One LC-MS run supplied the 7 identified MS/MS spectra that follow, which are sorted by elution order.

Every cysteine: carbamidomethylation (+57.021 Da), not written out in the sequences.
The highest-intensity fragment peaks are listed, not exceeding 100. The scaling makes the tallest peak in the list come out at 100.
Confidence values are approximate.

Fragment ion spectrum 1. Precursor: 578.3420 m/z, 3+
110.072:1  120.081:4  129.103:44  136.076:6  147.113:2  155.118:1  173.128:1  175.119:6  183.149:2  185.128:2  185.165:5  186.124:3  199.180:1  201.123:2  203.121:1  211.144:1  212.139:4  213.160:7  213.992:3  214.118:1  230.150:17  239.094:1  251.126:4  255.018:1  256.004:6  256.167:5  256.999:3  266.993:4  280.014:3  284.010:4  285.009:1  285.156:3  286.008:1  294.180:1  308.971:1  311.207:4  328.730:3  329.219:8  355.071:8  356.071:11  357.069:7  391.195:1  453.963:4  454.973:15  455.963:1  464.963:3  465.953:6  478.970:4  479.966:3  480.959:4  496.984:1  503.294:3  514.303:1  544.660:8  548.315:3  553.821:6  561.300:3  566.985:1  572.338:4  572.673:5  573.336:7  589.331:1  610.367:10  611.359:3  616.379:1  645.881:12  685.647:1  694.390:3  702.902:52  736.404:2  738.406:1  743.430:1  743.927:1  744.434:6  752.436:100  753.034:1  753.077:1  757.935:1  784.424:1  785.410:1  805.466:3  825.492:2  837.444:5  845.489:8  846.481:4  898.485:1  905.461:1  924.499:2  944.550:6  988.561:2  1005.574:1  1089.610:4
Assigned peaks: 136.076 [immonium Y]; 175.119 [y1+]; 185.128 [int. AL]; 185.165 [int. VL-CO]; 186.124 [int. VN-CO]; 212.139 [b2-H2O+]; 213.160 [int. VL]; 214.118 [int. VN]; 230.150 [b2+]; 285.156 [int. VNA]; 311.207 [b3-H2O+]; 328.730 [y5++]; 329.219 [b3+]; 503.294 [y8++]; 514.303 [b5+]; 544.660 [y14+++]; 553.821 [y9++]; 572.338 [p-H2O+++]; 572.673 [p-H2O+++ isotope]; 610.367 [y10++]; 645.881 [y11++]; 694.390 [y12-NH3++]; 702.902 [y12++]; 743.430 [y13-H2O++]; 743.927 [y13-NH3++]; 752.436 [y13++]; 825.492 [y7-NH3+]; 988.561 [y8-NH3+]; 1089.610 [y9-NH3+]
Possible sequences:
  TKVNALTYGEVLRLR: 99%
Modifications: none | Species: Homo sapiens

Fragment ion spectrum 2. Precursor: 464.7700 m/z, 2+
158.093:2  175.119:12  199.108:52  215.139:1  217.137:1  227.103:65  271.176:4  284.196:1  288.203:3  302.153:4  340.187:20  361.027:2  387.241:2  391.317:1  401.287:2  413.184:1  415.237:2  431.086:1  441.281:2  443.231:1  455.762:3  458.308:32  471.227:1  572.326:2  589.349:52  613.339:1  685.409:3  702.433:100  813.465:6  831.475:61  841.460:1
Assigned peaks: 158.093 [y1-NH3+]; 175.119 [y1+]; 199.108 [a2+]; 227.103 [b2+]; 271.176 [y2-NH3+]; 284.196 [int. GLI]; 288.203 [y2+]; 302.153 [int. LMG]; 340.187 [b3+]; 401.287 [y3+]; 415.237 [int. LMGL]; 441.281 [y4-NH3+]; 443.231 [a4+]; 455.762 [p-H2O++]; 458.308 [y4+]; 471.227 [b4+]; 572.326 [y5-NH3+]; 589.349 [y5+]; 685.409 [y6-NH3+]; 702.433 [y6+]; 813.465 [y7-H2O+]; 831.475 [y7+]
Possible sequences:
  PELMGLIR: 99%
Modifications: none | Species: Homo sapiens

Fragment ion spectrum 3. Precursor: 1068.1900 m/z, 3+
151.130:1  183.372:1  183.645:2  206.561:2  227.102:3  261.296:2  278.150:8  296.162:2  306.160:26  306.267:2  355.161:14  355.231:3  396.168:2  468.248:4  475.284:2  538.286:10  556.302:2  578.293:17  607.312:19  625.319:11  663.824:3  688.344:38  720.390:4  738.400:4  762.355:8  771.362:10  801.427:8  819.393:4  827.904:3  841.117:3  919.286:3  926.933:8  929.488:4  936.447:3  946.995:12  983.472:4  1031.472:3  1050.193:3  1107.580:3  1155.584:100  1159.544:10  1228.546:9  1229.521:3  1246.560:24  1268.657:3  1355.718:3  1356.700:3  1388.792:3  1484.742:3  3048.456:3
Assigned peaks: 227.102 [int. PE]; 278.150 [int. PPT-H2O]; 296.162 [int. PPT]; 306.160 [y2+]; 355.161 [int. PEQ]; 355.231 [b3+]; 468.248 [int. LPEQ]; 538.286 [int. PPTLE]; 578.293 [y10++]; 625.319 [int. PPTLES]; 688.344 [y6+]; 801.427 [y7+]; 929.488 [y8+]; 946.995 [y17++]; 1031.472 [b9-CH4SO+]; 1155.584 [y10+]; 1246.560 [b12-CH4SO+]; 1268.657 [y11+]; 1484.742 [y13+]
Possible sequences:
  LLQYGDM[Oxidation]EEGASPPTLESLPEQLPVADMR: 90%
Modifications: oxidation on M7 | Species: Homo sapiens

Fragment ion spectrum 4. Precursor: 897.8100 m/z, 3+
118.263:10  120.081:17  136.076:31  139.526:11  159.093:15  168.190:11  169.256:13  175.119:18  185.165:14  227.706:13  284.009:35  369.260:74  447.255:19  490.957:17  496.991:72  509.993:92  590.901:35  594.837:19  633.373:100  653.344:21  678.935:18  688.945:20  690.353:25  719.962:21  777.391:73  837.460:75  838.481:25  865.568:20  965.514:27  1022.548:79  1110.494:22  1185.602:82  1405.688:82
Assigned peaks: 120.081 [immonium F]; 136.076 [immonium Y]; 175.119 [y1+]; 185.165 [a2+]; 369.260 [b3+]; 633.373 [y5+]; 837.460 [y7+]; 965.514 [y8+]; 1022.548 [y9+]; 1185.602 [y10+]; 1405.688 [y12+]
Possible sequences:
  VIRPKPDYFAVGYYGQGFPTFLR: 90%
Modifications: none | Species: Homo sapiens

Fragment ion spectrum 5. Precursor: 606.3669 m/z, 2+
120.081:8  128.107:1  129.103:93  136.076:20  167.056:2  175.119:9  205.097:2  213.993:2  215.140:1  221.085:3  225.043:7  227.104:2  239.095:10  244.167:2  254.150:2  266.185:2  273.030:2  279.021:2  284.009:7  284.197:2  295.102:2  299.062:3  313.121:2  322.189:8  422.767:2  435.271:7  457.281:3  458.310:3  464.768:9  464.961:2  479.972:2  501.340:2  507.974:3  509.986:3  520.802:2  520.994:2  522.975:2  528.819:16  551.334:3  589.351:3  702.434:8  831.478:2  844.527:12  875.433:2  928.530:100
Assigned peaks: 128.107 [a1+]; 175.119 [y1+]; 227.104 [int. PE]; 266.185 [b2-H2O+]; 284.197 [b2+]; 458.310 [y4+]; 464.768 [y8++]; 528.819 [y9++]; 589.351 [y5+]; 702.434 [y6+]; 831.478 [y7+]; 928.530 [y8+]
Possible sequences:
  [Acetyl]-LKPELMGLIR: 90%
Modifications: acetylation on the N-terminus | Species: Homo sapiens

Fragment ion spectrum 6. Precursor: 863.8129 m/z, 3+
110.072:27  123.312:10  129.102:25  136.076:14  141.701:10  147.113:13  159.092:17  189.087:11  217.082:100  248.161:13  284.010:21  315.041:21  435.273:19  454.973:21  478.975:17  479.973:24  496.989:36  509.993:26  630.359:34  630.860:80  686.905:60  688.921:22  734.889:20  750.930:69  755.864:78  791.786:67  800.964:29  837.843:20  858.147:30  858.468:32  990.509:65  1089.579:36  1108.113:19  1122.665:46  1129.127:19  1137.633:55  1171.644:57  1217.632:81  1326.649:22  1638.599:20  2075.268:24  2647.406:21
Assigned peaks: 110.072 [immonium H]; 129.102 [y1-H2O+]; 147.113 [y1+]; 189.087 [a2+]; 217.082 [b2+]; 248.161 [y2+]; 630.359 [b11++]; 686.905 [b12++]; 750.930 [b13++]; 791.786 [y20+++]; 858.147 [p-NH3+++]; 990.509 [y8+]; 1089.579 [y9+]; 1122.665 [b10+]; 1129.127 [y19-NH3++]; 1137.633 [y19++]; 1171.644 [b20++]; 1217.632 [y10+]
Possible sequences:
  SEVPLDRLLVHLQVMNQQLQTK: 90%
Modifications: none | Species: Homo sapiens

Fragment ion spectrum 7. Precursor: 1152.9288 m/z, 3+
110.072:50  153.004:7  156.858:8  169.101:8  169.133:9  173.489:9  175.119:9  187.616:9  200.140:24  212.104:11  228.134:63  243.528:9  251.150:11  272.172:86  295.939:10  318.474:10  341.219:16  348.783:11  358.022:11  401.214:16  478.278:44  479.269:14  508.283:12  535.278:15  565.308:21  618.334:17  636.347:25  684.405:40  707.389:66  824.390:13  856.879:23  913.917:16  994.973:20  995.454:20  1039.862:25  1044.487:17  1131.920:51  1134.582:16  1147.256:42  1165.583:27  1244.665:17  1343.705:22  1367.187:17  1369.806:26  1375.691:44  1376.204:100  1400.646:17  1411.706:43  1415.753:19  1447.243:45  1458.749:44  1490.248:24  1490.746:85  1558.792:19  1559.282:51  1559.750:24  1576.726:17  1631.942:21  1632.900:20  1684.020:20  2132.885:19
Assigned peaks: 110.072 [immonium H]; 175.119 [y1+]; 200.140 [a2+]; 228.134 [b2+]; 251.150 [int. IH]; 272.172 [y2+]; 341.219 [b3+]; 401.214 [y3+]; 478.278 [b4+]; 565.308 [b5+]; 618.334 [b6-H2O+]; 636.347 [b6+]; 684.405 [y6+]; 707.389 [b7+]; 856.879 [b16++]; 994.973 [b18++]; 1044.487 [b19++]; 1147.256 [p-NH3+++]; 1343.705 [y24-CH4SO++]; 1367.187 [y24-NH3++]; 1369.806 [y12+]; 1375.691 [y24++]; 1490.248 [y27++]; 1558.792 [y28++]; 1559.282 [y28++ isotope]; 1631.942 [y14+]
Possible sequences:
  NIIHSAAPMGDEMAHHLYVLQALM[Oxidation]LGLLEPR: 90%
Modifications: oxidation on M24 | Species: Homo sapiens

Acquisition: The specimen is from Homo sapiens. The sample was digested using trypsin. Fragmented by HCD.